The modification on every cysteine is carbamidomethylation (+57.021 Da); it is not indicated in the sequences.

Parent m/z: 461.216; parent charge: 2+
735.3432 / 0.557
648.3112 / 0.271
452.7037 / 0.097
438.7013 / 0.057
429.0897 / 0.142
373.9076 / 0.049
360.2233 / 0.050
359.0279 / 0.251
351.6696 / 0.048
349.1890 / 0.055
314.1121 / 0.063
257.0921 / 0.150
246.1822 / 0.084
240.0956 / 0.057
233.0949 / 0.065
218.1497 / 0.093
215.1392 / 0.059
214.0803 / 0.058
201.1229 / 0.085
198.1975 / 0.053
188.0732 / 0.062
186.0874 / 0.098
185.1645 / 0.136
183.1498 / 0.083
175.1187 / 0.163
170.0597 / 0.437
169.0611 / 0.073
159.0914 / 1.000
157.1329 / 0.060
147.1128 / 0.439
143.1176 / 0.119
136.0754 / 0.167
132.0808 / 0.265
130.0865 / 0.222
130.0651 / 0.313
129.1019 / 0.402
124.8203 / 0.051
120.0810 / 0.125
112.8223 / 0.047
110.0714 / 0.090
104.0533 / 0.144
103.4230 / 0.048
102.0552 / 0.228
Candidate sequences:
* WSGCANVK (0.98)
PTMs: only the fixed ones; Matched intensity: 44%; Cleavages seen: 5 of 7; Protein match: Titin isoform X1 (ttn.1, A0AC58GHJ4); Residues: 17521-17528; Species: Danio rerio; Measured neutral mass: 920.417 Da; Stretches of unproven order: G3-A5
Peak annotations: y_1-H2O at 129.1019 | y_1-NH3 at 130.0865 | y_1 at 147.1128 | immonium W at 159.0914 | y_2 at 246.1822 | y_3 at 360.2233 | prec-NH3(2+) at 452.7037 | y_6 at 648.3112 | y_7 at 735.3432

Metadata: Taxonomy: Danio rerio. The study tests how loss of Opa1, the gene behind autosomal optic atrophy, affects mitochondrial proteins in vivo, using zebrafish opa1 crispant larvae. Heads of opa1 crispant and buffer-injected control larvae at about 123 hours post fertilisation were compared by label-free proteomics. Sample details: material: larval heads. Protein digestion was performed with trypsin. Acquisition instrument: Q Exactive. Peaks come from MaxQuant's processed lists, in which most multiply charged fragments are given as 1+.